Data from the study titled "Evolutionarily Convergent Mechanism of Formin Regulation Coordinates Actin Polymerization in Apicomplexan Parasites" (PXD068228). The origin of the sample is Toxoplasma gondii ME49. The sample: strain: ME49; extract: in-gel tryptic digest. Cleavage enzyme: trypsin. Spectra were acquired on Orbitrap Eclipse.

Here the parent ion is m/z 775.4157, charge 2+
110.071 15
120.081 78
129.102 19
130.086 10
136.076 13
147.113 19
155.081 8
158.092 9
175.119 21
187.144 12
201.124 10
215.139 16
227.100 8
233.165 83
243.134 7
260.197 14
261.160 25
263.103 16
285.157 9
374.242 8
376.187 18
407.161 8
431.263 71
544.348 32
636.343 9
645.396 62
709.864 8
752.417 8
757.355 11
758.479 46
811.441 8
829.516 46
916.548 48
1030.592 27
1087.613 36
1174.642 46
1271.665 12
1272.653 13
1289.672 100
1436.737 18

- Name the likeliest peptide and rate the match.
  IFDSGNSALTIGNIK (firm, 99%)

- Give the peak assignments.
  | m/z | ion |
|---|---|
| 120.081 | immonium F |
| 129.102 | y1-H2O |
| 130.086 | y1-NH3 |
| 147.113 | y1 |
| 187.144 | internal-LT-CO |
| 215.139 | internal-LT |
| 233.165 | a2 |
| 260.197 | y2 |
| 261.160 | b2 |
| 263.103 | internal-FD |
| 285.157 | internal-IGN |
| 374.242 | y3 |
| 376.187 | b3 |
| 431.263 | y4 |
| 544.348 | y5 |
| 645.396 | y6 |
| 709.864 | y14-H2O^2 |
| 758.479 | y7 |
| 829.516 | y8 |
| 916.548 | y9 |
| 1030.592 | y10 |
| 1087.613 | y11 |
| 1174.642 | y12 |
| 1271.665 | y13-H2O |
| 1272.653 | y13-NH3 |
| 1289.672 | y13 |
| 1436.737 | y14 |